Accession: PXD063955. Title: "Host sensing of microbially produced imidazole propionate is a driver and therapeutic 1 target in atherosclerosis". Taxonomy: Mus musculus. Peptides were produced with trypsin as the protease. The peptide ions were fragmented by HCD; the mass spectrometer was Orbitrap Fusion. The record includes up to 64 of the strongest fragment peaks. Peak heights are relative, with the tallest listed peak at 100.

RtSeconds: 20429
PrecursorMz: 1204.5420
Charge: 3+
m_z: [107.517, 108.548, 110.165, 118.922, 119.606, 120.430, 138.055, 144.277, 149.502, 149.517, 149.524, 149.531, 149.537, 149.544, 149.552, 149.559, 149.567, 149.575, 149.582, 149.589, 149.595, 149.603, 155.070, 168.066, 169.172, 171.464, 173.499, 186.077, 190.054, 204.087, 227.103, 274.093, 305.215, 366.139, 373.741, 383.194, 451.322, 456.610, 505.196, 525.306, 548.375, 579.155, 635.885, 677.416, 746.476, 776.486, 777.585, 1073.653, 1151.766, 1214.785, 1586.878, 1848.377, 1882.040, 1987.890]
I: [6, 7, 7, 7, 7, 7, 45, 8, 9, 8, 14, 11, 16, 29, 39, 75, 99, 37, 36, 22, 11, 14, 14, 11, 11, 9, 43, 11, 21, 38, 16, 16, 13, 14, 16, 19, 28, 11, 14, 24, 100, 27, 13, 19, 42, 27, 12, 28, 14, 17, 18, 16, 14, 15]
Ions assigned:
mz,ion
451.322,y1
548.375,y2
677.416,y3
776.486,y4
1073.653,y7
190.054,b1
579.155,b4
383.194,DPGL internal
505.196,PEYD internal
305.215,intact tag
Plausible peptides:
- [Acetyl]-M[Oxidation]DNC[Carbamidomethyl]YDPGLDGIPEYDDFEFSPSIVEPK[TMTpro] (90%)
Mods: acetylation on the N-terminus, oxidation on M1, carbamidomethylation on C4 and a TMTpro tag on K28; Formula: C154[13C]7H232N32[15N]2O56S2; Calculated mass: 3610.5968 Da; Mass error: +2.0 ppm; Share of listed intensity explained: 25%; Cleavages seen: 7 of 27; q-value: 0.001